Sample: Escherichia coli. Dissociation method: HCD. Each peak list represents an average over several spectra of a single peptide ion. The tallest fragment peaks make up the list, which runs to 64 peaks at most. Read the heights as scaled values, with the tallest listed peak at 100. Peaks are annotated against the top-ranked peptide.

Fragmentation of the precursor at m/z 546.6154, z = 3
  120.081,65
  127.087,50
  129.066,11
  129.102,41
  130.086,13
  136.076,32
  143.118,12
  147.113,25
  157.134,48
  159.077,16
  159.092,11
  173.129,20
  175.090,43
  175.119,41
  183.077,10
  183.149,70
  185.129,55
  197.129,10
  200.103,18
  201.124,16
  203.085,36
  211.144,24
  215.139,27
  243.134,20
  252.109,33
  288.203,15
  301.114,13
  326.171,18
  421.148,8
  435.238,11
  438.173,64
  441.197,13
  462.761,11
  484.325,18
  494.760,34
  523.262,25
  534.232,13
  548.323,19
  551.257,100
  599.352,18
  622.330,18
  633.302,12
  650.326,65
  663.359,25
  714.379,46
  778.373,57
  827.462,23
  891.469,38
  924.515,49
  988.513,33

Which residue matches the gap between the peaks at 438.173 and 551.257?
They sit 113.084 apart, and that matches leucine or isoleucine (L/I) (residue mass 113.084).

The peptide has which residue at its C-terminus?
R = arginine.

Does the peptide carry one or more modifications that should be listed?
Yes. Mods: oxidation on M12.

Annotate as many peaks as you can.
175.119 = y1 +R | 288.203 = y2 +L | 435.238 = y3 +M(+15.99) | 548.323 = y4 +I | 778.373 = y6 +DD | 988.513 = y8 +PL | 494.760 = y8++ | 252.109 = b2 +HN | 438.173 = b4 +GE | 551.257 = b5 +I | 650.326 = b6 +V | 484.325 = y4-CH4SO | 599.352 = y5-CH4SO | 714.379 = y6-CH4SO | 827.462 = y7-CH4SO | 924.515 = y8-CH4SO | 462.761 = y8-CH4SO++ | 421.148 = b4-NH3 | 534.232 = b5-NH3 | 633.302 = b6-NH3 | 523.262 = a5 | 622.330 = a6 | 301.114 = internal-NGE | 326.171 = internal-PLD | 441.197 = internal-PLDD

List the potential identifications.
#1 HNGEIVPLDDIM(+15.99)LR - 99%

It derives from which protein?
Magnesium-transporting ATPase, P-type 1 (mgtA, P0ABB8), residues 483 to 496.

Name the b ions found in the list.
b2, b4, b5 and b6.